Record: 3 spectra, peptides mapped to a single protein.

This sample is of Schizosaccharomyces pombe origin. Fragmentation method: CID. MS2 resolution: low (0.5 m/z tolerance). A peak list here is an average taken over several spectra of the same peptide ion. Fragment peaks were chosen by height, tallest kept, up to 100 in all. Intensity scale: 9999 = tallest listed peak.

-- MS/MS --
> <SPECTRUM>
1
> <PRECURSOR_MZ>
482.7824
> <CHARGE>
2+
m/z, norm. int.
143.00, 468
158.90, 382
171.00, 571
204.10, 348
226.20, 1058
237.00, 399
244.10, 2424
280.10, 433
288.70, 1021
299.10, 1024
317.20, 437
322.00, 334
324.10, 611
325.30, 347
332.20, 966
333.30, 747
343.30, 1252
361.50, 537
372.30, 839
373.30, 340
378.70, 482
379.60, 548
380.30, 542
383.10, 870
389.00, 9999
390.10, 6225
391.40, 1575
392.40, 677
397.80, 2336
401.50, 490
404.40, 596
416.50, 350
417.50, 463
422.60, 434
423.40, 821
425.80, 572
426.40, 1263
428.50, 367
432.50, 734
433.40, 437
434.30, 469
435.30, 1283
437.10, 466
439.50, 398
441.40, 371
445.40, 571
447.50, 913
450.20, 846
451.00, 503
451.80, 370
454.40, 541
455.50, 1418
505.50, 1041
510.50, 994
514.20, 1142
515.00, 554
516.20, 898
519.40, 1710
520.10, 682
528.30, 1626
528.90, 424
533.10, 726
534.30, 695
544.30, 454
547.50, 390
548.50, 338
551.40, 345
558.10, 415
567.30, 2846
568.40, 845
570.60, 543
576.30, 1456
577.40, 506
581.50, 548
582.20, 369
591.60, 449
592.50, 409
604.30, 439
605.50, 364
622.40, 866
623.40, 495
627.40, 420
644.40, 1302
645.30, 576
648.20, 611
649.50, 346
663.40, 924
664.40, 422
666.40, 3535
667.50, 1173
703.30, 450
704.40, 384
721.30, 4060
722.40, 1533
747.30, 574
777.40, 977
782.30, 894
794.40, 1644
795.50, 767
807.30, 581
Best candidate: GIQVSHVPK
ID confidence: 0.99
Other possibilities: none
Fragment annotation:
- 143.00: a2
- 171.00: b2
- 226.20: y2-H2O
- 244.10: y2
- 299.10: b3
- 343.30: y3
- 397.80: y7^2
- 567.30: y5
- 568.40: y5 13C
- 604.30: b6-H2O
- 622.40: b6
- 666.40: y6
- 667.50: y6 13C
- 703.30: b7-H2O
- 721.30: b7
- 722.40: b7 13C
- 777.40: y7-NH3
- 794.40: y7
- 795.50: y7 13C

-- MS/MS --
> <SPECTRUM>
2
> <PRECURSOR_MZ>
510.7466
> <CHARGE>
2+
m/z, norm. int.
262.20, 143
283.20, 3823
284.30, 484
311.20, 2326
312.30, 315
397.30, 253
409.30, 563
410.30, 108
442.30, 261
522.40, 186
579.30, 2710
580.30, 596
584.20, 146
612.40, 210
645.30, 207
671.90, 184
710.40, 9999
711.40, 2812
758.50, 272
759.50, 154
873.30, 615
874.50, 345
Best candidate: FYMGIFDK
ID confidence: 0.99
Other possibilities: none
Fragment annotation:
- 262.20: y2
- 283.20: a2
- 311.20: b2
- 409.30: y3
- 410.30: y3 13C
- 442.30: b3
- 522.40: y4
- 579.30: y5
- 580.30: y5 13C
- 612.40: b5
- 710.40: y6
- 711.40: y6 13C
- 874.50: b7

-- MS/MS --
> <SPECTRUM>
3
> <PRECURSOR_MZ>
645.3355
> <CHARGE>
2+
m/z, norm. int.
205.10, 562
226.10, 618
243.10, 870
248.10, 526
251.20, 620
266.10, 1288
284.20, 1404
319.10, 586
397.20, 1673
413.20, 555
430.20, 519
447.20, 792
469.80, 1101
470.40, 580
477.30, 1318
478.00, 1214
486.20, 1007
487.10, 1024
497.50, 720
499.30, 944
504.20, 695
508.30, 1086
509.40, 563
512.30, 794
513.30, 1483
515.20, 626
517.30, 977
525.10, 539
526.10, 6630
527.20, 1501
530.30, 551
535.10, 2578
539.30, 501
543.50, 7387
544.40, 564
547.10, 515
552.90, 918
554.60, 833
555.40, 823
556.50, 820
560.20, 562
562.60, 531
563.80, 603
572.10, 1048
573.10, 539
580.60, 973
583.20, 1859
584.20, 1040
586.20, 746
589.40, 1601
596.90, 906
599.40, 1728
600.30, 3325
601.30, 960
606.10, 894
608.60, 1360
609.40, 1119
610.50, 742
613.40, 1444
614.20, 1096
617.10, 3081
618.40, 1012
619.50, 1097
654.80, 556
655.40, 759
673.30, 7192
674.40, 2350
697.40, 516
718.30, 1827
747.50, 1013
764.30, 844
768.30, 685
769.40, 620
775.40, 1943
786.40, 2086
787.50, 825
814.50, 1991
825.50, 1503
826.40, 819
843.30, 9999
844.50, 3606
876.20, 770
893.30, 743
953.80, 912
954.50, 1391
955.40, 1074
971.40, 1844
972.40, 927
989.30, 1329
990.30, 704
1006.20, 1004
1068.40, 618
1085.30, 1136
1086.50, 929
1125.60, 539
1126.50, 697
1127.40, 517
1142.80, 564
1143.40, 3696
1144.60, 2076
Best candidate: GFNQGIFELHK
ID confidence: 0.99
Other possibilities: none
Fragment annotation:
- 205.10: b2
- 266.10: y2-H2O
- 284.20: y2
- 319.10: b3
- 397.20: y3
- 430.20: b4-NH3
- 447.20: b4
- 486.20: y8^2 or b5-H2O
- 487.10: b5-NH3
- 504.20: b5
- 526.10: y4
- 527.20: y4 13C
- 543.50: y9^2
- 617.10: b6
- 673.30: y5
- 674.40: y5 13C
- 764.30: b7
- 768.30: y6-H2O
- 786.40: y6
- 787.50: y6 13C
- 843.30: y7
- 876.20: b8-NH3
- 893.30: b8
- 971.40: y8
- 972.40: y8 13C
- 989.30: b9-NH3
- 990.30: b9-NH3 13C
- 1006.20: b9
- 1068.40: y9-NH3
- 1085.30: y9
- 1086.50: y9 13C
- 1126.50: b10-NH3
- 1127.40: b10-NH3 13C
- 1143.40: b10
- 1144.60: b10 13C

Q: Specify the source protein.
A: Putative 2-hydroxyacid dehydrogenase UNK4.10 (SPAC2E11.10, O14075).

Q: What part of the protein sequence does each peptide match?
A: FYMGIFDK (64-71), GIQVSHVPK (103-111), GFNQGIFELHK (131-141).

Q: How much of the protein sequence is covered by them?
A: 28 of 334 residues; coverage 8%.